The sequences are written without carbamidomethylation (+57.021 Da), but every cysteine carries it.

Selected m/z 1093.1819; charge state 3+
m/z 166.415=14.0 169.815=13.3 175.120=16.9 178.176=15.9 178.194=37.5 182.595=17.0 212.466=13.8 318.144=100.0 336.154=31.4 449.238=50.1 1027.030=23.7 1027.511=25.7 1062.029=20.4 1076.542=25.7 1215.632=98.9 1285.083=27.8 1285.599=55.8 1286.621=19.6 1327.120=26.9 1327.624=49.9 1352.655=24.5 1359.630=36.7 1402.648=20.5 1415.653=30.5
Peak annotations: 175.120 is y1 | 1215.632 is y11 | 1027.030 is y18^2 | 1285.083 is y24^2 | 336.154 is b3 | 449.238 is b4 | 318.144 is b3-H2O
Top hit: ATYLIM[+15.9949]GGDDGDHFTITTHPESNQGILTTR
Reliability: 0.60
Other candidates: none of these [0.40]

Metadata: Sample origin: Homo sapiens. Label-free quantitative proteomics of organelle (mitochondria)-enriched fractions of retinal pigment epithelium from human donor eyes, comparing donors without AMD (Minnesota Grading System stage 1) with donors with early AMD (stage 2). The aim is to find dysregulation of the RPE mitochondrial proteome during the transition from healthy aging to early AMD. Proteolysis: trypsin. MS used: Orbitrap Fusion Lumos.